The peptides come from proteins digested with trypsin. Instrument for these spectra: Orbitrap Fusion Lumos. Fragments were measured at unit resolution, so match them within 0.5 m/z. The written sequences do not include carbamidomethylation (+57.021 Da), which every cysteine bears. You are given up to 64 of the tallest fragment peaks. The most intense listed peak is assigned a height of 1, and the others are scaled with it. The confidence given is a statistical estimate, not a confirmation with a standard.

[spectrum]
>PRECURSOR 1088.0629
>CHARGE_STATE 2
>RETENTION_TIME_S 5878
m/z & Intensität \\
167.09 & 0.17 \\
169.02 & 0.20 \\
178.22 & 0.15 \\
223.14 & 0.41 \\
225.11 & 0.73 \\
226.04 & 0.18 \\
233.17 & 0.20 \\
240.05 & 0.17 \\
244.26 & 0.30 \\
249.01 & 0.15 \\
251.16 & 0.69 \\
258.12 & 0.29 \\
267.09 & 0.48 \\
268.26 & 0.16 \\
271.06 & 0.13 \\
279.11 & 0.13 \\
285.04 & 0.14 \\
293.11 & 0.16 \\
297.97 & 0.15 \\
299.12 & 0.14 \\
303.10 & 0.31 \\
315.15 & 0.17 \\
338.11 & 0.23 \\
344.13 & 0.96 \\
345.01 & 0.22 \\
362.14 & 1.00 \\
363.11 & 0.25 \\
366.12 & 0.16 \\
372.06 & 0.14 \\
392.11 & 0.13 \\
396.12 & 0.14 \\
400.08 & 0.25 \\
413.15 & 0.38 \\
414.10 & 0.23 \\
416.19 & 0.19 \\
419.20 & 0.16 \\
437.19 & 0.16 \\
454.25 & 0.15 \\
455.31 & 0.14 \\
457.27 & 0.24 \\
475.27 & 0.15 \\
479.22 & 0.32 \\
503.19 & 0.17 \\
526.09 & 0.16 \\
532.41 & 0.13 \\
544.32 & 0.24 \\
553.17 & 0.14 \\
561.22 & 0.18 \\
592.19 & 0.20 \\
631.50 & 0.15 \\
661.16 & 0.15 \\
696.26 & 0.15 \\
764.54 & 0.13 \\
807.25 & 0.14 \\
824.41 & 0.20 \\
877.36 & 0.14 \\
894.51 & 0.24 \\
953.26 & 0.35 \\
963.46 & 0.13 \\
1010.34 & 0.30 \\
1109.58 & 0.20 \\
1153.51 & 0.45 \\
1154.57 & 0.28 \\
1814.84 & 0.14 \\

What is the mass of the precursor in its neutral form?
M = (m/z − 1.00728) × 2 = 2174.111 Da.

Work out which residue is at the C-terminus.
Lysine [K].

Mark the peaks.
225.11 = b2, 258.12 = y2-18, 344.13 = b3-18, 362.14 = b3, 363.11 = b3 iso1, 396.12 = y3-17, 413.15 = y3, 457.27 = b4-18, 475.27 = b4, 526.09 = y4, 544.32 = b5-18, 661.16 = b6, 696.26 = y6, 824.41 = y7 or b7, 953.26 = b8 or y8, 1010.34 = y9, 1109.58 = y10

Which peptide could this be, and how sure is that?
SHHISVYEIVGEQGLLHEK
Conf.: 0.99

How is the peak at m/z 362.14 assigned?
m/z 362.14 corresponds to b3, i.e. the first 3 residues (SHH), charge 1+.